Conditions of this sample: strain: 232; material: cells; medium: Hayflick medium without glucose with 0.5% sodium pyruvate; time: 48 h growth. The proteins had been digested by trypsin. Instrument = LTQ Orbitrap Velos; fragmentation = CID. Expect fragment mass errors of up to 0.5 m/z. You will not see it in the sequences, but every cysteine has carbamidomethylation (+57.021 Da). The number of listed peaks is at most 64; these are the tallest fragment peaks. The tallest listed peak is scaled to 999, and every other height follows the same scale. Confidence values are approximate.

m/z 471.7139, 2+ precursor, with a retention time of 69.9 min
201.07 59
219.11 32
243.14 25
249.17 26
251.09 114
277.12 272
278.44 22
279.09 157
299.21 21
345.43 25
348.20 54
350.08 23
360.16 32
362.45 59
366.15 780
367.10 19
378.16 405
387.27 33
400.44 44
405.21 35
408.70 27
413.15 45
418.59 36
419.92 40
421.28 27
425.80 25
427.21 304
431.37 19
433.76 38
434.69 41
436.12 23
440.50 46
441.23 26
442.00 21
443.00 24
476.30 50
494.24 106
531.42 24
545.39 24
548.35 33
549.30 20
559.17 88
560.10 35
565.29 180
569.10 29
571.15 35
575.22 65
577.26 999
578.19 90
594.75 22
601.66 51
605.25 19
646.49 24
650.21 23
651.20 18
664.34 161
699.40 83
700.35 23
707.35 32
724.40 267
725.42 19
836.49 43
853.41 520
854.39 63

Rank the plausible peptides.
DYVAQFEA (prob. 99%)

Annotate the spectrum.
* 201.07 = y(2)-H2O
* 219.11 = y(2)
* 251.09 = a(2)
* 279.09 = b(2)
* 348.20 = y(3)-H2O
* 350.08 = a(3)
* 360.16 = b(3)-H2O
* 366.15 = y(3)
* 367.10 = y(3)+i
* 378.16 = b(3)
* 476.30 = y(4)-H2O
* 494.24 = y(4)
* 559.17 = b(5)-H2O
* 560.10 = b(5)-H2O+i
* 565.29 = y(5)
* 577.26 = b(5)
* 578.19 = b(5)+i
* 664.34 = y(6)
* 707.35 = b(6)-NH3
* 724.40 = b(6)
* 725.42 = b(6)+i
* 853.41 = b(7)
* 854.39 = b(7)+i

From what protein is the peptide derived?
Apolipoprotein A-I (APOA1, P15497, Bos taurus), residues 51 to 58.

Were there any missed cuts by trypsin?
Missed cleavages: none.